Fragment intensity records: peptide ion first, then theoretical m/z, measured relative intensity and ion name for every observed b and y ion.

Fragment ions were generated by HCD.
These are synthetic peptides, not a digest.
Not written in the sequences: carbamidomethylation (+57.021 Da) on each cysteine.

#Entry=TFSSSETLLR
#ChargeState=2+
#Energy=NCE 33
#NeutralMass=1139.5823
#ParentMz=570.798
m/z (Th),Abund,assignment
175.119,16,y(1)
249.123,15,b(2)
336.155,2,b(3)
401.287,4,y(3)
502.335,7,y(4)
631.377,5,y(5)
718.409,15,y(6)
805.441,22,y(7)
892.473,100,y(8)
1039.542,2,y(9)

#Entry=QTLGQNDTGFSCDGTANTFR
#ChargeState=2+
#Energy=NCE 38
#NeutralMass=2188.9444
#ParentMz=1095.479
m/z (Th),Abund,assignment
175.119,24,y(1)
230.114,17,b(2)
322.187,13,y(2)
343.198,2,b(3)
400.219,8,b(4)
423.235,12,y(3)
537.278,16,y(4)
608.315,14,y(5)
709.363,4,y(6)
766.384,100,y(7)
881.411,21,y(8)
1041.442,22,y(9)
1128.474,42,y(10)
1275.542,13,y(11)
1332.564,31,y(12)
1433.611,21,y(13)
1548.638,7,y(14)

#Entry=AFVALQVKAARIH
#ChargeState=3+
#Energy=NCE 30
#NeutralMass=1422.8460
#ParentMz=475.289
m/z (Th),Abund,assignment
156.077,9,y(1)
219.113,33,b(2)
269.161,2,y(2)
318.181,6,b(3)
348.219,2,y(6)^2
397.753,2,y(7)^2
425.262,2,y(3)
496.299,7,y(4)
518.325,23,y(9)^2
553.843,71,y(10)^2
567.336,18,y(5)
603.378,100,y(11)^2
676.912,9,y(12)^2
695.431,23,y(6)
794.500,14,y(7)
922.558,6,y(8)
1035.642,1,y(9)

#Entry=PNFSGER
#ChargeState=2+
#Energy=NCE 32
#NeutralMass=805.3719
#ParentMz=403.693
m/z (Th),Abund,assignment
175.119,35,y(1)
212.103,40,b(2)
304.162,3,y(2)
359.171,3,b(3)
361.183,23,y(3)
448.215,42,y(4)
595.283,69,y(5)
709.326,100,y(6)

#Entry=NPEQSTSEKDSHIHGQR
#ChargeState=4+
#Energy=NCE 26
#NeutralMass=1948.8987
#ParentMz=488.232
m/z (Th),Abund,assignment
212.103,14,b(2)
249.133,41,y(4)^2
305.675,21,y(5)^2
341.146,7,b(3)
359.856,10,y(9)^3
360.199,24,y(3)
417.720,52,y(7)^2
431.881,21,y(11)^3
465.564,48,y(12)^3
494.575,69,y(13)^3
497.258,41,y(4)
537.261,55,y(14)^3
539.281,17,y(9)^2
556.236,7,b(5)
580.275,52,y(15)^3
603.802,10,y(10)^2
610.342,7,y(5)
612.626,100,y(16)^3
647.318,21,y(11)^2
670.789,10,b(12)^2
697.842,7,y(12)^2
741.358,21,y(13)^2
805.388,7,y(14)^2

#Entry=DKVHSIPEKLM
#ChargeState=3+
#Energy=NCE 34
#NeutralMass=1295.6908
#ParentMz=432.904
m/z (Th),Abund,assignment
150.058,43,y(1)
240.632,40,b(4)^2
244.129,17,b(2)
263.142,15,y(2)
284.148,58,b(5)^2
309.170,100,y(5)^2
340.690,12,b(6)^2
343.198,9,b(3)
391.237,55,y(3)
477.758,2,y(8)^2
480.257,50,b(4)
517.785,2,b(9)^2
520.280,15,y(4)
527.292,2,y(9)^2
567.289,49,b(5)
574.327,1,b(10)^2
617.333,76,y(5)
680.373,11,b(6)
730.417,2,y(6)
817.449,1,y(7)
906.468,4,b(8)

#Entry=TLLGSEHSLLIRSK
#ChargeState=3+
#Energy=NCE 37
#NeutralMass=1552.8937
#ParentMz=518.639
m/z (Th),Abund,assignment
147.113,6,y(1)
215.139,64,b(2)
234.145,6,y(2)
328.223,2,b(3)
390.246,20,y(3)
408.769,1,y(7)^2
477.298,44,y(8)^2
503.330,24,y(4)
541.819,8,y(9)^2
582.835,1,b(11)^2
585.336,17,y(10)^2
613.846,77,y(11)^2
616.414,38,y(5)
670.388,100,y(12)^2
726.930,5,y(13)^2
729.498,39,y(6)
816.530,90,y(7)
953.589,26,y(8)
1082.632,4,y(9)
1169.664,3,y(10)
1226.685,5,y(11)